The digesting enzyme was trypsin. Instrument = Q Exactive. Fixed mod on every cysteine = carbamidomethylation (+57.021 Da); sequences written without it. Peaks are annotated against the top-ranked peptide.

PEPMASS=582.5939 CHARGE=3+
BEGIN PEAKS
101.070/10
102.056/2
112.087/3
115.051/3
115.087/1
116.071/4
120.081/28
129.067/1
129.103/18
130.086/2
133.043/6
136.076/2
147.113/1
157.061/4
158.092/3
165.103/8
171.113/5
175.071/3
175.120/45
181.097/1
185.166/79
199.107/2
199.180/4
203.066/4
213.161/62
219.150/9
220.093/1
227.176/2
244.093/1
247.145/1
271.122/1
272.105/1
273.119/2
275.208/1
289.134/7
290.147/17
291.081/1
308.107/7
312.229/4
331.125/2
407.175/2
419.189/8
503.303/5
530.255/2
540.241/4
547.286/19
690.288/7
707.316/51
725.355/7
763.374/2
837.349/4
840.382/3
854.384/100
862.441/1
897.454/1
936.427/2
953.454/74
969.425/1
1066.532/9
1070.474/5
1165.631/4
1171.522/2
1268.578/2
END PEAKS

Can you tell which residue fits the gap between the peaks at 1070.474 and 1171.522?
A difference of 101.048 is observed; it matches threonine (T), residue mass 101.048.

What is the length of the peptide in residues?
15 residues.

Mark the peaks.
y1 175.12; immonium F 120.08; y2 290.15; immonium Q 101.07; y6 725.36; y9 1070.47; b2 203.07; y4 540.24; y1-NH3 158.09; y7 840.38; a2 175.07; immonium R-NH3 112.09; b3 331.13; immonium E 102.06; y11 1268.58; immonium Y 136.08; y2-NH3 273.12; y10 1171.52; y8 969.43

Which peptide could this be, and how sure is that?
SDQFPTTEDGKSYDR - almost certain, 99%
Likely co-fragmented peptide: VLVFCKEDR (2+, m/z 583.31): b2 213.16; b3 312.23; y3 419.19; y4 547.29; y5 707.32; y6 854.38; y7 953.45; y8 1066.53